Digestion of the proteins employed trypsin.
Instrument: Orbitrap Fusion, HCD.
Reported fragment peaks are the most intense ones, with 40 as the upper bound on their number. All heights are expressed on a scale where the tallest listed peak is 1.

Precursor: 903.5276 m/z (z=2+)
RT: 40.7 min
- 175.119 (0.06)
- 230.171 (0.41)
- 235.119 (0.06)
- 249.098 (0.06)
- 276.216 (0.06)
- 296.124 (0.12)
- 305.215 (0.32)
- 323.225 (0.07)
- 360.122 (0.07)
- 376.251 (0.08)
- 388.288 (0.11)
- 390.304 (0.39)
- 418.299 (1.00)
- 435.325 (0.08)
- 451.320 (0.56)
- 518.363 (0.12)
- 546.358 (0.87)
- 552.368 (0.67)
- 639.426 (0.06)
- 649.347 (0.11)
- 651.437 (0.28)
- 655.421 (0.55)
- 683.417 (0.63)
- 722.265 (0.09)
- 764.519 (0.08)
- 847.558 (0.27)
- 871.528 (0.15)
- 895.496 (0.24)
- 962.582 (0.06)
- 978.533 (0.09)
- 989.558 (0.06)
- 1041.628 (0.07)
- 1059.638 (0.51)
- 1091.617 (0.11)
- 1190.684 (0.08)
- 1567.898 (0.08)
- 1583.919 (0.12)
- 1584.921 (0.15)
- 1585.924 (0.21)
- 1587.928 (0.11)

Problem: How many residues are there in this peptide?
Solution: 10 amino acid residues.

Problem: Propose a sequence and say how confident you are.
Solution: (+304.21)-LQHPDM(+15.99)LVTK(+304.21)
ID confidence: high
Other contenders: n/a

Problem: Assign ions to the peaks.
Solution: internal HP at 235.119; intact tag at 305.215; internal PDM(+15.99) at 360.122; a1 at 390.304; b1 at 418.299; y1 at 451.320; a2 at 518.363; b2 at 546.358; y2 at 552.368; y3 at 651.437; a3 at 655.421; b3 at 683.417; y4 at 764.519; y5-CH4SO at 847.558; p-CH4SO++ at 871.528; b5 at 895.496; y6-CH4SO at 962.582; b6-CH4SO at 978.533; y7-CH4SO at 1059.638; b7-CH4SO at 1091.617; b8-CH4SO at 1190.684

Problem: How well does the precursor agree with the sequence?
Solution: The deviation from the calculated m/z of 903.5256 is +2.2 ppm.

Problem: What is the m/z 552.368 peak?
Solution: The m/z 552.368 peak is y2, meaning the last 2 residues (TK), charge 1+.